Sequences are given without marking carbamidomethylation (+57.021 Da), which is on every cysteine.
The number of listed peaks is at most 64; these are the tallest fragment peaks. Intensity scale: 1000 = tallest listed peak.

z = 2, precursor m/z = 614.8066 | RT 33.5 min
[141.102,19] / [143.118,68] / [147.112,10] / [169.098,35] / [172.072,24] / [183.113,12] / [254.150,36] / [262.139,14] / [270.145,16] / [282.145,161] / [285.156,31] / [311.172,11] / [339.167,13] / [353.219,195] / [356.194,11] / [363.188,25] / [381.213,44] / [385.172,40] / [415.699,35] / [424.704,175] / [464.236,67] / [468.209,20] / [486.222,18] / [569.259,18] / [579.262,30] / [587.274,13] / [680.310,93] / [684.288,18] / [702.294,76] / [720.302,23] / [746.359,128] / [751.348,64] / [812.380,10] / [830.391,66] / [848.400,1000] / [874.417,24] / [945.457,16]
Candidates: {"[-17.0265]-QVAVPATDTTDK": "firm"}
Chemical formula: C52H85N13O21
Matched intensity: 81%
Bond coverage: 9 of 11
Stretches of unproven order: Q1-A3
Fragment assignments:
- y1, 147.112
- y2, 262.139
- y3, 363.188
- y4, 464.236
- y5, 579.262
- y6, 680.310
- y7, 751.348
- y8, 848.400
- y8++, 424.704
- b3, 282.145
- b4, 381.213
- y8-H2O, 830.391
- y8-H2O++, 415.699
- a2, 183.113
- a3, 254.150
- a4, 353.219
- int PA-CO, 141.102
- int PA, 169.098
- int PAT, 270.145
- int PATD, 385.172
- int PATDT, 486.222

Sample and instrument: The sample under study is from Homo sapiens. Enzyme used for proteolysis: trypsin. Fragmentation: HCD.